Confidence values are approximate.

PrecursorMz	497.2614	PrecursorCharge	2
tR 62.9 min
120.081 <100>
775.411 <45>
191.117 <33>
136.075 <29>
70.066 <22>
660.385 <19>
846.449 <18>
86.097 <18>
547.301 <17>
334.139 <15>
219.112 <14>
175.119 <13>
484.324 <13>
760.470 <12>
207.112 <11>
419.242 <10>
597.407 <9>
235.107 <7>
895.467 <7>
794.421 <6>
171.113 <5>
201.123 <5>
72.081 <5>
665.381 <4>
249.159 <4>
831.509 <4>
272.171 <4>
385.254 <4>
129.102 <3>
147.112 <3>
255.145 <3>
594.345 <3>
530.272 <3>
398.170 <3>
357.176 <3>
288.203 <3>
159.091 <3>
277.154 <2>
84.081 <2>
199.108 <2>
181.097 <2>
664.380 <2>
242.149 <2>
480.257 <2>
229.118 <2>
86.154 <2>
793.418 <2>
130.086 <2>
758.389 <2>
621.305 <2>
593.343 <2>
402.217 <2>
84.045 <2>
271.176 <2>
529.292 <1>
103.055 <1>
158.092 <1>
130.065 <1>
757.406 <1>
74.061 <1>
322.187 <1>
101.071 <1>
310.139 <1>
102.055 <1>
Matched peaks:
* 175.119 = y1
* 288.203 = y2
* 419.242 = y3
* 547.301 = y4
* 660.385 = y5
* 775.411 = y6
* 846.449 = y7
* 219.112 = b2
* 334.139 = b3
* 158.092 = y1-NH3
* 271.176 = y2-NH3
* 402.217 = y3-NH3
* 529.292 = y4-H2O
* 530.272 = y4-NH3
* 322.187 = y5-NH3 2+
* 757.406 = y6-H2O
* 758.389 = y6-NH3
* 191.117 = a2
* 201.123 = int DL-CO
* 229.118 = int DL
* 242.149 = int LQ
* 357.176 = int DLQ
* 84.045 = immonium Q-NH3
* 86.097 = immonium L/I
* 101.071 = immonium Q
* 120.081 = immonium F
Best match: FADLQMLR, probability 99%
PTMs: none; Chemical formula: C44H72N12O12S; Calculated mass: 992.5113 Da; Matched intensity: 63%; Bonds covered: 7 of 7; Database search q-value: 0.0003

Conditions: The sample originates from Segatella baroniae B14. Sample details: strain: B14; material: cells; medium: M2-B. Digestion enzyme: trypsin. The measurements used Q Exactive HF as the mass spectrometer and HCD for fragmentation.